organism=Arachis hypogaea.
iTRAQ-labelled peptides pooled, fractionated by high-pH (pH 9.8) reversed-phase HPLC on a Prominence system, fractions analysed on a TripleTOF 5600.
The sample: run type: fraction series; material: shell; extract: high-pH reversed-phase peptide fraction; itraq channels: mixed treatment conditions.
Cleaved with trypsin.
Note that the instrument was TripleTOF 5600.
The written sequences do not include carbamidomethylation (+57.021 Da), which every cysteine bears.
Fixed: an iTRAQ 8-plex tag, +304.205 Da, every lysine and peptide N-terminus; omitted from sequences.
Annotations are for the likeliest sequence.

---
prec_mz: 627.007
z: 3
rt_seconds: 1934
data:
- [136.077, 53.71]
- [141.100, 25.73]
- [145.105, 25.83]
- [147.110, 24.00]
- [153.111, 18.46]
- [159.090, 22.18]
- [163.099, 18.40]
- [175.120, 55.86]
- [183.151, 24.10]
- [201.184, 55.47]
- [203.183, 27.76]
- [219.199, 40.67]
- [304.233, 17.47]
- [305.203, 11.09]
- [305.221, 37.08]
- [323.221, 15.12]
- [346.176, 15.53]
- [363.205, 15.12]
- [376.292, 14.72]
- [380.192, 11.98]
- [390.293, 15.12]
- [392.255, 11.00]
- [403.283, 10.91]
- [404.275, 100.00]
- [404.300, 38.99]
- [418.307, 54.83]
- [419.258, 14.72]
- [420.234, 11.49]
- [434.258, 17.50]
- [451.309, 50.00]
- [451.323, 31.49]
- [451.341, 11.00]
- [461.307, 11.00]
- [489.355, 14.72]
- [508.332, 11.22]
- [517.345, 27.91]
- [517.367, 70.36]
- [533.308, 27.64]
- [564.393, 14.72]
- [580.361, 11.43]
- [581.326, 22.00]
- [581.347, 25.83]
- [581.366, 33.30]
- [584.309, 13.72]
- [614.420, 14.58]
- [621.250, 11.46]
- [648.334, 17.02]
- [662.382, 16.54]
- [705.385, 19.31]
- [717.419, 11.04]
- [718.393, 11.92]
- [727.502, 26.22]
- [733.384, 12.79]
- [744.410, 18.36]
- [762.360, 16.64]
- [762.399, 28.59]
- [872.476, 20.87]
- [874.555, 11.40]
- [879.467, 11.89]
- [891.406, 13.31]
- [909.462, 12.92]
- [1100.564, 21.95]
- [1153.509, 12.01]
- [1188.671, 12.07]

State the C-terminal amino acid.
Arginine [R].

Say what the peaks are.
* 175.120 = y1
* 346.176 = y3-NH3
* 363.205 = y3
* 376.292 = a1
* 404.275 = b1
* 517.367 = b2
* 533.308 = y5
* 614.420 = b3
* 648.334 = y6
* 727.502 = b4
* 762.360 = y7
* 874.555 = b5
* 891.406 = y8

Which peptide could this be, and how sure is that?
* VIPIFNENDAVSTR (prob. 99%)

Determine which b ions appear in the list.
b1, b2, b3, b4 and b5.

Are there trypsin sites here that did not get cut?
No.